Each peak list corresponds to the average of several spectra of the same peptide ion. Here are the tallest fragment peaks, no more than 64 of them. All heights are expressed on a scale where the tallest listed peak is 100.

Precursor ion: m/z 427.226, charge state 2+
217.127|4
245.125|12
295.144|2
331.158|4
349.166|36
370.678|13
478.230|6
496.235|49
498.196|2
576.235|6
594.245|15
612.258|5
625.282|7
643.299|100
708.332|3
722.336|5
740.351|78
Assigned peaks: 349.166 y3, 496.235 y4, 643.299 y5, 740.351 y6, 370.678 y6++, 331.158 y3-H2O, 625.282 y5-H2O, 722.336 y6-H2O, 217.127 internal PF-CO, 245.125 internal PF, 295.144 internal FF, 594.245 internal PFFSD
Assignment: LPFFSDK 0.99
Modified residues: none
Monoisotopic mass: 852.4382 Da
Intensity explained: 94%
Bond coverage: 4 of 6
Protein: 4-hydroxy-7-methoxy-3-oxo-3,4-dihydro-2H-1,4-benzoxazin-2-yl glucoside beta-D-glucosidase 2, chloroplastic (GLU2, Q41761)
Protein positions: 361-367
Species: Zea mays

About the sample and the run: The origin of the sample is Zea mays. The data were collected using CID fragmentation.